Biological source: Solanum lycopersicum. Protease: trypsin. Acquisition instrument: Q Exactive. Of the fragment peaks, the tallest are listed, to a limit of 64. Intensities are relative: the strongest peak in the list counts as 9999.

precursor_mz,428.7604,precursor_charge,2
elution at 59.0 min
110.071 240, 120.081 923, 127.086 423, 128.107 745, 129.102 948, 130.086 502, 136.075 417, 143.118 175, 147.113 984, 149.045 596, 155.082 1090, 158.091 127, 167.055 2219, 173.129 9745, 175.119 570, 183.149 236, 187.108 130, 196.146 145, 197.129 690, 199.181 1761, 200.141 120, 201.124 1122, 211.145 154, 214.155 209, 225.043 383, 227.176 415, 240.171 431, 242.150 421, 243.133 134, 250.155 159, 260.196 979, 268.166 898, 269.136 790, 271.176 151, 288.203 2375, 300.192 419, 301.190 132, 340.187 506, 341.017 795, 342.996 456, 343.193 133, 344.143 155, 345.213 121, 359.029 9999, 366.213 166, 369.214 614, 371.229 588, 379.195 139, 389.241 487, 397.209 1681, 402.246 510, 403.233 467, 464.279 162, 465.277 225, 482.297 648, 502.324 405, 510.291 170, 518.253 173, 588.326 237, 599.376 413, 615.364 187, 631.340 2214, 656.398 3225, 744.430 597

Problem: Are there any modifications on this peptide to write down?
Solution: No, none to report.

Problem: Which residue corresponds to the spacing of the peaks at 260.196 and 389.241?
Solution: The residue matching the gap of 129.045 is glutamate (E), residue mass 129.043.

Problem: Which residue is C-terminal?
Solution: K, that is, lysine.

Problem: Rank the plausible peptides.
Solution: SIGPLEIK, probability 0.98

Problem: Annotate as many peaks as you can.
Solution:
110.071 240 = n/a, 120.081 923 = n/a, 127.086 423 = n/a, 128.107 745 = n/a, 129.102 948 = y1-H2O+, 130.086 502 = y1-NH3+, 136.075 417 = n/a, 143.118 175 = n/a, 147.113 984 = y1+, 149.045 596 = n/a, 155.082 1090 = n/a, 158.091 127 = n/a, 167.055 2219 = n/a, 173.129 9745 = a2+, 175.119 570 = n/a, 183.149 236 = n/a, 187.108 130 = n/a, 196.146 145 = n/a, 197.129 690 = n/a, 199.181 1761 = n/a, 200.141 120 = n/a, 201.124 1122 = b2+, 211.145 154 = n/a, 214.155 209 = n/a, 225.043 383 = n/a, 227.176 415 = n/a, 240.171 431 = n/a, 242.150 421 = n/a, 243.133 134 = n/a, 250.155 159 = n/a, 260.196 979 = y2+, 268.166 898 = internal-IGP, 269.136 790 = n/a, 271.176 151 = n/a, 288.203 2375 = n/a, 300.192 419 = y5++, 301.190 132 = n/a, 340.187 506 = internal-PLE, 341.017 795 = n/a, 342.996 456 = n/a, 343.193 133 = n/a, 344.143 155 = n/a, 345.213 121 = n/a, 359.029 9999 = n/a, 366.213 166 = n/a, 369.214 614 = n/a, 371.229 588 = y3-H2O+, 379.195 139 = n/a, 389.241 487 = y3+, 397.209 1681 = internal-GPLE, 402.246 510 = n/a, 403.233 467 = n/a, 464.279 162 = n/a, 465.277 225 = n/a, 482.297 648 = n/a, 502.324 405 = y4+, 510.291 170 = n/a, 518.253 173 = n/a, 588.326 237 = n/a, 599.376 413 = y5+, 615.364 187 = n/a, 631.340 2214 = n/a, 656.398 3225 = y6+, 744.430 597 = n/a

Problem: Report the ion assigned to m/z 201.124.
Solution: You are looking at b2+ at m/z 201.124, which corresponds to the first 2 residues (SI), charge 1+.

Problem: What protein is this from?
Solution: Indole-3-acetic acid-amido synthetase GH3.6 (GH3-9, A0A3Q7HF61), residues 534 to 541 (shared; other genes: 3).